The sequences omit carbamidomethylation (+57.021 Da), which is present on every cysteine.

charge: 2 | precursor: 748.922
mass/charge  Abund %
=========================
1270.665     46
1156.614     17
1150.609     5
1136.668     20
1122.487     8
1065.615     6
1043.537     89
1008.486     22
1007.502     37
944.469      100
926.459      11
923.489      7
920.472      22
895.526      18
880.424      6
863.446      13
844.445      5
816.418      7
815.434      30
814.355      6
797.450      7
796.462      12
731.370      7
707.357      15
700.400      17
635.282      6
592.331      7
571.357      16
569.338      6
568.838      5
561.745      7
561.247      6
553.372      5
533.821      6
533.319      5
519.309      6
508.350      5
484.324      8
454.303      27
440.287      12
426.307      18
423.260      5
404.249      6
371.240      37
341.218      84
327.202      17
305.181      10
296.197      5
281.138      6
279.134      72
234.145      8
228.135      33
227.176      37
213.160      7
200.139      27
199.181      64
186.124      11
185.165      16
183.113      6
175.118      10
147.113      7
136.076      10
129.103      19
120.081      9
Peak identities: {"175.12": "y1 +R", "371.24": "y3 +PV", "484.32": "y4 +L", "571.36": "y5 +S", "700.40": "y6 +E", "815.43": "y7 +D", "944.47": "y8 +E", "1043.54": "y9 +V", "1156.61": "y10 +L", "1270.67": "y11 +N", "227.18": "b2 +LI", "341.22": "b3 +N", "454.30": "b4 +L", "553.37": "b5 +V", "926.46": "y8-H2O", "199.18": "a2", "426.31": "a4", "185.17": "int(LV-CO)", "200.14": "int(IN-CO)", "213.16": "int(LV)", "228.14": "int(IN)", "327.20": "int(NLV)", "440.29": "int(INLV)"}
Assignment: LINLVEDESLPVR
Probability: 99%
Modified residues: none | Molecular formula: C66H113N17O22 | Matched intensity: 61% | From protein: Sister chromatid cohesion protein PDS5 (PDS5, Q04264)

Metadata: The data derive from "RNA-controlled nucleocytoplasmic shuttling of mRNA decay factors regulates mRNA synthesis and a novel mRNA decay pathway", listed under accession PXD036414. The sample material stems from Saccharomyces cerevisiae. Recorded for this sample: treatment: anti-FLAG pull-down (bait Xrn1-FLAG); extract: SDS-PAGE in-gel tryptic digest. Proteins were cut into peptides with trypsin. Precursors were fragmented using HCD; instrument: Q Exactive.